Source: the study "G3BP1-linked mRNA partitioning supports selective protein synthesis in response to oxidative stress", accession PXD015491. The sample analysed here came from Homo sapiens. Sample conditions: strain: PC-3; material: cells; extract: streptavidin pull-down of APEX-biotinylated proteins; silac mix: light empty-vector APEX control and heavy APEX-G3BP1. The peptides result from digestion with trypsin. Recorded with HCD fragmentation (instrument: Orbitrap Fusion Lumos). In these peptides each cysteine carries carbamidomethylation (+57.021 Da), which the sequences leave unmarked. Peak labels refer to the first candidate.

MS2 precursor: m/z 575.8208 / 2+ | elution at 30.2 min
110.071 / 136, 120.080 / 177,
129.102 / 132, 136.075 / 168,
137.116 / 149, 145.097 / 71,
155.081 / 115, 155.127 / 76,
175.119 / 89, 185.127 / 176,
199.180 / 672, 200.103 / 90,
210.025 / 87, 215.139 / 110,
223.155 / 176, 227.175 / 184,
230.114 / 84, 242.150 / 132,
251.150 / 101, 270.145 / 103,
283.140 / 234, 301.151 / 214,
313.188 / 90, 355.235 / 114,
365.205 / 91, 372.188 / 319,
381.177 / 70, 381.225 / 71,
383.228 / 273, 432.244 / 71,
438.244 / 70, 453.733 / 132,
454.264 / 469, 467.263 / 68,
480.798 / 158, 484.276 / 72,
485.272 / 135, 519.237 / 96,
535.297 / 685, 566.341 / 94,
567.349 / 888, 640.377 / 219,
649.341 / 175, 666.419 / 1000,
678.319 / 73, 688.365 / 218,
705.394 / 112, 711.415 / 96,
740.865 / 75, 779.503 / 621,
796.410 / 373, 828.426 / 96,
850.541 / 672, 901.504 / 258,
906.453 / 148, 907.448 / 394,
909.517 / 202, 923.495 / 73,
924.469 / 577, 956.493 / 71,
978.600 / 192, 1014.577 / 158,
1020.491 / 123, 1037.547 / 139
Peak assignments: 120.080 is imm F, 137.116 is y1-H2O, 155.127 is y1, 199.180 is a2, 227.175 is b2, 355.235 is b3, 381.177 is int PGPE, 381.225 is y3, 438.244 is y4, 453.733 is y8-H2O^2+, 485.272 is b4-NH3, 535.297 is y5, 649.341 is y6, 796.410 is y7, 906.453 is y8-H2O, 907.448 is y8-NH3, 924.469 is y8, 1037.547 is y9
First choice: IIQFNPGPEK(+8)
ID confidence: 99%
Modifications: a heavy SILAC label on K10
Share of listed intensity explained: 32%
Cleavages seen: 8 of 9
Source protein: Glucosamine-6-phosphate deaminase 1 (GNPDA1, P46926)
Position in protein: 24-33
Species: Homo sapiens
Measured neutral mass: 1149.627 Da